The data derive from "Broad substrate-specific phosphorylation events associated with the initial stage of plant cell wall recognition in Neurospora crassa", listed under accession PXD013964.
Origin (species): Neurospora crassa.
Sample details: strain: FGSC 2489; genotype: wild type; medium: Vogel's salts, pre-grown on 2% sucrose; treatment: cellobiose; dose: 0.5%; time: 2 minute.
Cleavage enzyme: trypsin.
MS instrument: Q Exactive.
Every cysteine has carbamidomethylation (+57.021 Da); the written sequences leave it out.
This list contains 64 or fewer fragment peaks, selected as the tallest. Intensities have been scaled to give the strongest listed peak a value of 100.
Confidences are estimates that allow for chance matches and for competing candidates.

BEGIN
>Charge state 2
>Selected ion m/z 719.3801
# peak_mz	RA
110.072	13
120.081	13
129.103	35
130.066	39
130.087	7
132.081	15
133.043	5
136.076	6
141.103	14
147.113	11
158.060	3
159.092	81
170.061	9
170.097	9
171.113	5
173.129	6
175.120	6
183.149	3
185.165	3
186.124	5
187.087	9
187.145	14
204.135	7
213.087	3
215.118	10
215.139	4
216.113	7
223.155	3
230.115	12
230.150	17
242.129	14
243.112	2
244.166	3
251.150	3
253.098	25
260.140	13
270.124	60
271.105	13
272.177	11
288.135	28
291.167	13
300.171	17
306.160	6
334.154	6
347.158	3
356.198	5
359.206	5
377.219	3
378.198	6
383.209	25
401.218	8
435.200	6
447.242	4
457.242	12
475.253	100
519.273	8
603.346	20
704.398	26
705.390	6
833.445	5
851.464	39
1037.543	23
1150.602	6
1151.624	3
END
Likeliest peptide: WTLWFTKPSSGK, probability 99%
PTMs: none
Molecular formula: C70H100N16O17
Calculated monoisotopic mass: 1436.7452 Da
Precursor mass error: +0.3 ppm
Bonds covered: 10 of 11
Protein: Eukaryotic translation initiation factor 4E (NCU02076, Q7SEY8)
Taxon: Neurospora crassa
Precursor neutral mass: 1436.746 Da
Peak labels: 147.113 -> y1+, 204.135 -> y2+, 291.167 -> y3+, 378.198 -> y4+, 475.253 -> y5+, 603.346 -> y6+, 704.398 -> y7+, 851.464 -> y8+, 1037.543 -> y9+, 519.273 -> y9++, 288.135 -> b2+, 401.218 -> b3+, 129.103 -> y1-H2O+, 130.087 -> y1-NH3+, 186.124 -> y2-H2O+, 457.242 -> y5-H2O+, 833.445 -> y8-H2O+, 270.124 -> b2-H2O+, 383.209 -> b3-H2O+, 260.140 -> a2+, 187.145 -> int(TL-CO), 215.139 -> int(TL), 230.150 -> int(TK), 272.177 -> int(LW-CO), 300.171 -> int(LW), 306.160 -> int(WF-CO), 334.154 -> int(WF), 359.206 -> int(FTK-H2O), 377.219 -> int(FTK), 435.200 -> int(WFT), 447.242 -> int(LWF), 120.081 -> F immonium, 159.092 -> W immonium